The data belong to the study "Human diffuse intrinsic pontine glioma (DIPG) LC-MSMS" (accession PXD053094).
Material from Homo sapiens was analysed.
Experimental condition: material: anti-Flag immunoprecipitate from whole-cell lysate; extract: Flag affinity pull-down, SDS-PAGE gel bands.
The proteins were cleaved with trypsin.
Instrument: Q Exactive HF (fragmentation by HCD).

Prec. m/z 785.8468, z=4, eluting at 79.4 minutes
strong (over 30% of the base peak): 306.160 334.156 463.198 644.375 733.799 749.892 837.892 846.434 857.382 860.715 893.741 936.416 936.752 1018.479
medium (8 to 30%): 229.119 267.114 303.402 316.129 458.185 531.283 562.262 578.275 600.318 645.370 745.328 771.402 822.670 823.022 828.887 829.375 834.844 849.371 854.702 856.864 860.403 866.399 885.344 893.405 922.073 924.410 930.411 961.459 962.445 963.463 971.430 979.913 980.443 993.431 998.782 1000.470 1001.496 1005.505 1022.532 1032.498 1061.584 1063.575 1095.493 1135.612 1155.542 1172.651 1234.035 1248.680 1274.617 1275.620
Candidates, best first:
1) FWEVISDEHGIDPTGTYHGDSDLQLDR plus a potassium ion in place of a proton (+37.956 Da), site not determined	low
Observed mass: 3139.358 Da
Peak assignments: 306.160 = a2 | 1018.479 = y9 | 334.156 = b2 | 936.752 = y25+++ isotope | 893.741 = y24+++ isotope | 837.892 = y15++ | 936.416 = y25+++ | 846.434 = y7 | 463.198 = b3 | 733.799 = b12++ | 644.375 = y5 | 1000.470 = y9-H2O | 893.405 = y24+++ | 578.275 = y10++ | 961.459 = y8 | 829.375 = y15-NH3++ | 1155.542 = y10 | 828.887 = y15-H2O++ | 980.443 = y18++ | 229.119 = internal EV | 993.431 = b17++ | 531.283 = y4 | 316.129 = internal WE | 822.670 = y22+++ | 562.262 = b4